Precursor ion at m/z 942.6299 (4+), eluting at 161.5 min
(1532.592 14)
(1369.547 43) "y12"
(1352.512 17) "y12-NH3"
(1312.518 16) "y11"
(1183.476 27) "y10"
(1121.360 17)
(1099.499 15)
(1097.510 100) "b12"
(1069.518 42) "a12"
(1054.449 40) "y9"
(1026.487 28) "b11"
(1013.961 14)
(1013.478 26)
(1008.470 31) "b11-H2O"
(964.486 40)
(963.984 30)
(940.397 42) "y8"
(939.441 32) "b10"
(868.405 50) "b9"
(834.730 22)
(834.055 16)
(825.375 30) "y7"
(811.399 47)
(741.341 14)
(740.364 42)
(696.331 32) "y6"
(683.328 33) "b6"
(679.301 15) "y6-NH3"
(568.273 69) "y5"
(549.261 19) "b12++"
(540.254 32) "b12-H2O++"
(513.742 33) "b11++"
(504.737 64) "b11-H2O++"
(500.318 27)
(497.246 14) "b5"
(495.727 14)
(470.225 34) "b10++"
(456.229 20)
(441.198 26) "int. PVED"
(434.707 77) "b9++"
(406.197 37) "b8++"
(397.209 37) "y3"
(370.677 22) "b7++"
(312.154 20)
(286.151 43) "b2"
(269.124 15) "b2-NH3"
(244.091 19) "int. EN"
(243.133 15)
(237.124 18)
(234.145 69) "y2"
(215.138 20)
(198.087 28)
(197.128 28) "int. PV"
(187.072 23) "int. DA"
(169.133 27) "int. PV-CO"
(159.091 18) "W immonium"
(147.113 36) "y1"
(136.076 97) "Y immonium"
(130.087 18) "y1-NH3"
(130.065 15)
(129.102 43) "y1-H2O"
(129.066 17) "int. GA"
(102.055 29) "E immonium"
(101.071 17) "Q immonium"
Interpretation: REPGGWGAGASAPVEDDS[Phospho]DAETYGEENDEQGNYSK
Probability correct: 0.75
Alternative assignments: REPGGWGAGASAPVEDDSDAET[Phospho]YGEENDEQGNYSK (0.20)
Too few site-determining ions to place the modification firmly.
Organism: Homo sapiens

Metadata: The sample was sourced from Homo sapiens. The sample: health: multiple myeloma; strain: AMO-1; extract: phosphopeptide enrichment (Fe3+-IMAC). The proteins were cleaved with trypsin. The measurements used Q Exactive Plus as the mass spectrometer and HCD for fragmentation.